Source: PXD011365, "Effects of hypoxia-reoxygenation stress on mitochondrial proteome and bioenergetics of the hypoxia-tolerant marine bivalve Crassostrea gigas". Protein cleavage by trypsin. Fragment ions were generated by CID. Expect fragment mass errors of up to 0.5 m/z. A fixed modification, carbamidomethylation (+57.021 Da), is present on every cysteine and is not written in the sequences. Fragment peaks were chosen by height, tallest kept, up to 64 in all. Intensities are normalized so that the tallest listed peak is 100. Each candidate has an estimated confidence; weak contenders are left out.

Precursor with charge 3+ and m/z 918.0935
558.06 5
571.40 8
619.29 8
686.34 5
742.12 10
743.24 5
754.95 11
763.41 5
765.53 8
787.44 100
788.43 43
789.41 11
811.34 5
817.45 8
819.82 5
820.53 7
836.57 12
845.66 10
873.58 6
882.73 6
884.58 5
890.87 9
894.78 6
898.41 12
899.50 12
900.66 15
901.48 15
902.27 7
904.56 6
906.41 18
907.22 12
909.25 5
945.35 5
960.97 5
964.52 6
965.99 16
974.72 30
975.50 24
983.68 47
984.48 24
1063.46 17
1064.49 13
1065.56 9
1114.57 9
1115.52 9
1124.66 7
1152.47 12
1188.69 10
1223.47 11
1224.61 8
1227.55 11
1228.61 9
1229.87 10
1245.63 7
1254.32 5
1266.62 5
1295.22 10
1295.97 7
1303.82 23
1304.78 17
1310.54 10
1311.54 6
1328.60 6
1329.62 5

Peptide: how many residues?
It has 24 residues.

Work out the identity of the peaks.
619.29 is y5; 763.41 is y13++; 765.53 is b14++; 787.44 is y7; 788.43 is y7 isotope; 819.82 is y14++; 845.66 is b15++; 884.58 is y15++; 898.41 is y8-H2O; 974.72 is b17-H2O++ or b17-NH3++; 983.68 is b17++; 1063.46 is y9; 1064.49 is y9 isotope; 1114.57 is b10; 1124.66 is b20++; 1188.69 is b21++; 1223.47 is y10; 1224.61 is y10 isotope; 1227.55 is b11; 1228.61 is b11 isotope; 1303.82 is b23++; 1310.54 is y11; 1328.60 is b12; 1329.62 is b12 isotope

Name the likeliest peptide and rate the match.
AYHEQLSVGEITNSCFEPANQMVK
P(correct): 0.99

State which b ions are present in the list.
b10, b11, b12, b14, b15, b17, b20, b21 and b23.

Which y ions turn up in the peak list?
y5, y7, y9, y10, y11, y13, y14 and y15.